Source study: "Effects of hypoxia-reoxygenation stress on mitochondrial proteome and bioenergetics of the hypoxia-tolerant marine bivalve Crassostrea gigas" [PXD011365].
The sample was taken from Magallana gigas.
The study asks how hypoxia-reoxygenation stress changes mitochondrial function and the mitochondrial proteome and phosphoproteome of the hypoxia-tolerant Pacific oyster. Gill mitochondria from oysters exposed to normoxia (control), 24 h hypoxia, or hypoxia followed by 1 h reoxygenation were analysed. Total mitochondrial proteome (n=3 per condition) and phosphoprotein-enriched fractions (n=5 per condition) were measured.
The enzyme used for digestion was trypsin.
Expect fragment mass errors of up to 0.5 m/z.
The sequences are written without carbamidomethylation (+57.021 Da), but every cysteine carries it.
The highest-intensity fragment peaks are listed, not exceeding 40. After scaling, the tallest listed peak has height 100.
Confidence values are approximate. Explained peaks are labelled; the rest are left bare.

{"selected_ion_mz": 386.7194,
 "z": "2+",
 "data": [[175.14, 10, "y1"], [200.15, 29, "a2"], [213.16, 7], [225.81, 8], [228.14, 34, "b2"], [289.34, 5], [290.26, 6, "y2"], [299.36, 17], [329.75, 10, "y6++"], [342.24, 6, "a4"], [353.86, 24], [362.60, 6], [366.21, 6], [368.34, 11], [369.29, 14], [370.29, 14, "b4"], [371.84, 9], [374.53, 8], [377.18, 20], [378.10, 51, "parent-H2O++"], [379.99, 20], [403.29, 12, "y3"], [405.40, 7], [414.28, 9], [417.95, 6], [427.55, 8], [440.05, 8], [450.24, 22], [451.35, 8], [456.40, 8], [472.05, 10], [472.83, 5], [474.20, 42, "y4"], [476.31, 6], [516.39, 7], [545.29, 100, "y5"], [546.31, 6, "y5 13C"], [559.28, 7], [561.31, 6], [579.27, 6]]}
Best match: NLAALDR (0.99)
PTMs: none
Monoisotopic mass: 771.4239 Da
Precursor error: +0.4 ppm
Bonds covered: 6 of 6
Precursor neutral mass: 771.424 Da
Order not fixed by the main ion series: none